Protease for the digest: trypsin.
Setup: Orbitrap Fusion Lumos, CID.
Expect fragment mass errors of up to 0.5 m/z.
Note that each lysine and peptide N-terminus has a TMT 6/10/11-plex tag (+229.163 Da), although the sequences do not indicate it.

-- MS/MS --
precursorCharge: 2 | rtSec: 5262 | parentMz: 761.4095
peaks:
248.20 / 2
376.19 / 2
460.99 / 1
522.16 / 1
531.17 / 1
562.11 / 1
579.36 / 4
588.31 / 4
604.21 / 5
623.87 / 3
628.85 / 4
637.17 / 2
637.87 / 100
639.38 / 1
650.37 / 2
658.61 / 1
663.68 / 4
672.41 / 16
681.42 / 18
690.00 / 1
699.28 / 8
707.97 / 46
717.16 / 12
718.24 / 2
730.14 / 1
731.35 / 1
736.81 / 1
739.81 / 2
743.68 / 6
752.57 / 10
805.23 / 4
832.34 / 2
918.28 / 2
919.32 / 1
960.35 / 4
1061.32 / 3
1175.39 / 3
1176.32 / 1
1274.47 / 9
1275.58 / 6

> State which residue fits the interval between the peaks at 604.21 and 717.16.
Difference 112.95, in line with leucine or isoleucine (L/I) (residue mass 113.08).

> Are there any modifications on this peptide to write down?
No modifications to list.

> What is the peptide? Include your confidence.
NFILDQTNVSAA [0.99]

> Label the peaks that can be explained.
604.21 b3+, 699.28 b4-H2O+, 717.16 b4+, 718.24 b4+ 13C, 752.57 parent-H2O++, 805.23 y8+, 832.34 b5+, 960.35 b6+, 1061.32 b7+, 1175.39 b8+, 1176.32 b8+ 13C, 1274.47 b9+, 1275.58 b9+ 13C